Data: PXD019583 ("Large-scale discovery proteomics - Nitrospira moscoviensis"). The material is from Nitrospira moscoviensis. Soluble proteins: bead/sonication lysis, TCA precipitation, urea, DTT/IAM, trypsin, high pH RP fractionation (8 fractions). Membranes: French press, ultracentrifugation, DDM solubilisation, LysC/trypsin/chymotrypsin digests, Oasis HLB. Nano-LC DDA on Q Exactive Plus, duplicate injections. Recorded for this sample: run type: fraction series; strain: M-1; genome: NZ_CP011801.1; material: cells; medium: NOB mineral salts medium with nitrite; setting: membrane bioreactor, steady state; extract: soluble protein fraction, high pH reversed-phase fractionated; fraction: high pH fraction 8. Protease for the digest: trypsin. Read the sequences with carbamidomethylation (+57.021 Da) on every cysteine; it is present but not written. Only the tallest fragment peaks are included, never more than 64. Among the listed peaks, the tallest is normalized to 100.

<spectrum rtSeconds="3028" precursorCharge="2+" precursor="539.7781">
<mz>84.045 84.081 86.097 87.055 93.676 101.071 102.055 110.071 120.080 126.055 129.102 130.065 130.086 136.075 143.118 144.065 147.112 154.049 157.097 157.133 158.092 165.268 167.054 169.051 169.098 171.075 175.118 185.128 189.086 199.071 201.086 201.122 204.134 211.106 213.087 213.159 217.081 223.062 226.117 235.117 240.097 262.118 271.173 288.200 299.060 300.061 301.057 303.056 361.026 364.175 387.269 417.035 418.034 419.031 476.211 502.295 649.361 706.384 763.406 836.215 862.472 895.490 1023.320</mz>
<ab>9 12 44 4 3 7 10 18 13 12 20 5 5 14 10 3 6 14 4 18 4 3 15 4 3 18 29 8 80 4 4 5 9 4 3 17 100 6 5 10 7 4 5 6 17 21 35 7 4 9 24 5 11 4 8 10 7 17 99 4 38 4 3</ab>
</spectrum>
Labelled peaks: 175.12 = y(1) +R, 288.20 = y(2) +I, 387.27 = y(3) +V, 502.30 = y(4) +D, 649.36 = y(5) +F, 706.38 = y(6) +G, 763.41 = y(7) +G, 862.47 = y(8) +V, 217.08 = b(2) +SE, 158.09 = y(1)-NH3, 271.17 = y(2)-NH3, 199.07 = b(2)-H2O, 189.09 = a(2), 129.10 = VG-CO internal, 157.10 = VG internal, 213.16 = VI internal, 262.12 = GGF internal, 84.05 = imm E-H2O, 86.10 = imm L/I, 102.06 = imm E, 120.08 = imm F
Candidate sequences:
  SEVGGFDVIR, 99%
PTMs: none
Chemical formula: C47H75N13O16
Precursor error: -3.5 ppm
Matched intensity: 60%
Bonds covered: 8 of 9
Taxon: Nitrospira moscoviensis